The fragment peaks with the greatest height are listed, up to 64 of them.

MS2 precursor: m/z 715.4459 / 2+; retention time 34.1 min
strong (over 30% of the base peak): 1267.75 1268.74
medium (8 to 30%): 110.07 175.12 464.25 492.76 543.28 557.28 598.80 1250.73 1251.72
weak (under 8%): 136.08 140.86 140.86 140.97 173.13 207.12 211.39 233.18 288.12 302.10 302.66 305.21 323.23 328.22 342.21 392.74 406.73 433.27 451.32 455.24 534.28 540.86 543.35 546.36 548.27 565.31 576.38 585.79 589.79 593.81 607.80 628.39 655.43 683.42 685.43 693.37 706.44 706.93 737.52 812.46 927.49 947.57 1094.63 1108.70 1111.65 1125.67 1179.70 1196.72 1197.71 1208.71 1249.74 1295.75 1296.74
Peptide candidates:
* [TMTpro]-K[TMTpro]GAGSVFR (90%)
Calculated monoisotopic mass: 1428.8698 Da | Error: +5.2 ppm | Matched intensity: 7% | Bond coverage: 4 of 7 | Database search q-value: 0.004 | Source protein: Large ribosomal subunit protein uL2 (Rpl8, P62918) | Protein's organism: Mus musculus | Precursor neutral mass: 1428.877 Da | Residues whose order the peaks leave open: G2-A3, G4-V6
What each peak is:
175.12  y1
706.93  parent-NH3 2+
305.21  cleaved tag
693.37  y7
706.44  parent-H2O 2+
737.52  b1
1108.70  b6
628.39  b7 2+
565.31  y5

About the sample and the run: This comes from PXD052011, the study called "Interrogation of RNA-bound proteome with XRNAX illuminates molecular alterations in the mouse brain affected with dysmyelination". Species sampled: Mus musculus. Experimental condition: material: whole brain. The protein sample was treated with trypsin for digestion. Instrument and fragmentation method: Q Exactive HF-X, HCD.